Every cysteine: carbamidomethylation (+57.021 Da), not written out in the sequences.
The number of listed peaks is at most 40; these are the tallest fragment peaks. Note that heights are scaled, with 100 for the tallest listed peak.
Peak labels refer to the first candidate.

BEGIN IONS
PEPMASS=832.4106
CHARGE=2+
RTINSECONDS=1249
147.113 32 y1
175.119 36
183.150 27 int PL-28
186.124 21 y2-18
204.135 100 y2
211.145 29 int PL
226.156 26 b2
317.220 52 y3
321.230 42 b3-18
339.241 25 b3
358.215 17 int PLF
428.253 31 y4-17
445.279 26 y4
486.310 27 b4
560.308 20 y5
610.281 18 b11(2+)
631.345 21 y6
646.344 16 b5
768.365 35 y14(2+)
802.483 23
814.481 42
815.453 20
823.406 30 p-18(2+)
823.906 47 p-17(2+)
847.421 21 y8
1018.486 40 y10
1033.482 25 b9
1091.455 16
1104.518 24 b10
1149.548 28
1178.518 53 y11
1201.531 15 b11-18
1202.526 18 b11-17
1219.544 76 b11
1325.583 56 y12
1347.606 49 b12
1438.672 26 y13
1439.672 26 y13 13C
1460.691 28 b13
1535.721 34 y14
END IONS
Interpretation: KPLFCGNSEADQLGK (very strong, 99%)
PTMs: only the fixed ones
Chemical formula: C71H114N20O24S
Share of listed intensity explained: 87%
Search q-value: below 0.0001
Organism: Homo sapiens
Order not shown by the fragments: G6-N7, S8-E9

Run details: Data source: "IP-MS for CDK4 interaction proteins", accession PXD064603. Sample: Homo sapiens. The sample: strain: HEK-293T; material: cells; genotype: Flag-CDK4 overexpression; treatment: anti-Flag immunoprecipitation; time: 48 h after transfection; extract: Flag M2-agarose pull-down, SDS-PAGE. The proteins had been digested by trypsin. The fragmentation method was HCD, and the measurements were made on Orbitrap Fusion Lumos.